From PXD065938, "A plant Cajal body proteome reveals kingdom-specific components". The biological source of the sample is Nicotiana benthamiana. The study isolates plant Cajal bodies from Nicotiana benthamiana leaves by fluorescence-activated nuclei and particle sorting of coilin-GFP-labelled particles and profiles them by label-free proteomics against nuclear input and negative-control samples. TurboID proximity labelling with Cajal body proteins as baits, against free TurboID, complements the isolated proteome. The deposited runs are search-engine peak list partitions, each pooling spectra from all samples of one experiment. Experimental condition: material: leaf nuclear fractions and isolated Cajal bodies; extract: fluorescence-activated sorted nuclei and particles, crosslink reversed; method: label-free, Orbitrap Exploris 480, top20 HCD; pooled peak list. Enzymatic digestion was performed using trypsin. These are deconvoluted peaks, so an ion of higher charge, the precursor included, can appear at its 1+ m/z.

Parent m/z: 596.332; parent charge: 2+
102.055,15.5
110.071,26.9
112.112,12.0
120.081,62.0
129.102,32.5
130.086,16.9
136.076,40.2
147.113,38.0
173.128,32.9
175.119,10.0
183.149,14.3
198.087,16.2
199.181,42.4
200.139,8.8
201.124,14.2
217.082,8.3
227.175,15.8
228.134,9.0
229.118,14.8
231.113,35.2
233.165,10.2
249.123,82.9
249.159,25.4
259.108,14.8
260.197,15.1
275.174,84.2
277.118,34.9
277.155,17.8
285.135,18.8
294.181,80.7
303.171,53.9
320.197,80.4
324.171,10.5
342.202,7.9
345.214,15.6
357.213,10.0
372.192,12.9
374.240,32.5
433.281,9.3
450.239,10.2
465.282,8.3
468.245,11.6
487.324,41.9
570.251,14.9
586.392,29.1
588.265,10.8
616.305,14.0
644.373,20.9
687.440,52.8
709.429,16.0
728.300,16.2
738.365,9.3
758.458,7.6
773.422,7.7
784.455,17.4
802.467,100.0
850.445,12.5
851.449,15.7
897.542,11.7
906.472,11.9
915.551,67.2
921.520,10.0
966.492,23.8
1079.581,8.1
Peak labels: [(102.055, "a1"), (120.081, "F immonium"), (129.102, "y1-H2O"), (130.086, "y1-NH3"), (147.113, "y1"), (173.128, "int. TV-CO"), (200.139, "int. IN-CO"), (201.124, "int. TV"), (217.082, "int. DT"), (228.134, "int. IN"), (229.118, "int. LD"), (249.123, "a2"), (259.108, "b2-H2O"), (260.197, "y2"), (277.118, "b2"), (357.213, "y3-NH3"), (372.192, "b3-H2O"), (374.240, "y3"), (487.324, "y4"), (586.392, "y5"), (588.265, "b5-H2O"), (687.440, "y6"), (784.455, "y7-H2O"), (802.467, "y7"), (897.542, "y8-H2O"), (915.551, "y8")]
Call: EFLDTVINLK (confidence 99%)
PTMs: none
Share of listed intensity explained: 48%
Cleavages seen: 8 of 9
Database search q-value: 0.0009
Observed mass: 1190.649 Da
Order taken from the database: E1-F2